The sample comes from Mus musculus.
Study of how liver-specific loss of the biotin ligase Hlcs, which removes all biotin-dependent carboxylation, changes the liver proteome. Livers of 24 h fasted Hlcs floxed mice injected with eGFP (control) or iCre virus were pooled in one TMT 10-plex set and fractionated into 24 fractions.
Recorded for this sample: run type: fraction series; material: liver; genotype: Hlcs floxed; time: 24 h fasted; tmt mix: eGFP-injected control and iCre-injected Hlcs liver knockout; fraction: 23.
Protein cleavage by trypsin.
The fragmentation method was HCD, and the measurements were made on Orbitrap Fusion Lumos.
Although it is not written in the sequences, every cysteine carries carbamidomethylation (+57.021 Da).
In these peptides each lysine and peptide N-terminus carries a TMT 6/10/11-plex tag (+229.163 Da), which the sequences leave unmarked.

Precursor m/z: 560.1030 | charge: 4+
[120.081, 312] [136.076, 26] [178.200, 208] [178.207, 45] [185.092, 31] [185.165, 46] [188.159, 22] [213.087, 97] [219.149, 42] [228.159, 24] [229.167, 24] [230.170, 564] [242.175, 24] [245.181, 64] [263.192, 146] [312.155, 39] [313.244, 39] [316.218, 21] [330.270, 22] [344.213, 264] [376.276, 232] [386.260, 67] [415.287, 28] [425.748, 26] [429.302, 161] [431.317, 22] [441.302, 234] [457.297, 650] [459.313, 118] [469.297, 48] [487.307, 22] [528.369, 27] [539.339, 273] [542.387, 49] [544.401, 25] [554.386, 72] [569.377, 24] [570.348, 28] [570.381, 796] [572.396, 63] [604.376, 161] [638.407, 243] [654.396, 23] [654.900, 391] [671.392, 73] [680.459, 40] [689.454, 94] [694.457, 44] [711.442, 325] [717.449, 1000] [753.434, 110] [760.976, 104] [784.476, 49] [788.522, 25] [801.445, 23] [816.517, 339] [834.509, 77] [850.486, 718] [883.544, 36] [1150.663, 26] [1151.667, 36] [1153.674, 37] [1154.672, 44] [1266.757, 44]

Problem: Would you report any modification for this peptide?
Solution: No, none to report.

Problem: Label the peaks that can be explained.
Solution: y1 376.276, y2 539.339, y3 638.407, y4 753.434, y5 850.486, y5++ 425.748, y6++ 604.376, y7++ 654.900, y8++ 711.442, y9++ 760.976, y10++ 834.509, b1 344.213, b2 457.297, b3 570.381, b4 717.449, b5 816.517, b8++ 694.457, a1 316.218, a2 429.302, a3 542.387, a4 689.454, a5 788.522, int. PD-CO 185.092, int. PD 213.087, int. PDV 312.155, int. TK-CO 431.317, int. TK-H2O 441.302, int. TK 459.313, int. ITK-H2O 554.386, int. KPD 570.348, int. ITK 572.396, int. TKPD 671.392, imm. F 120.081, imm. Y 136.076, cleaved tag 230.170

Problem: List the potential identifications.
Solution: NILFVITKPDVYK, confident

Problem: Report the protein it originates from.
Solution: Nascent polypeptide-associated complex subunit alpha (Naca, Q60817), residues 101 to 113.

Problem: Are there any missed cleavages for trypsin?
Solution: Count: 0.

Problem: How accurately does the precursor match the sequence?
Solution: The mass error is +1.1 ppm, as the calculated m/z is 560.1024.

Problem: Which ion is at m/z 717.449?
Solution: That peak, m/z 717.449, is b4: the first 4 residues (NILF), charge 1+.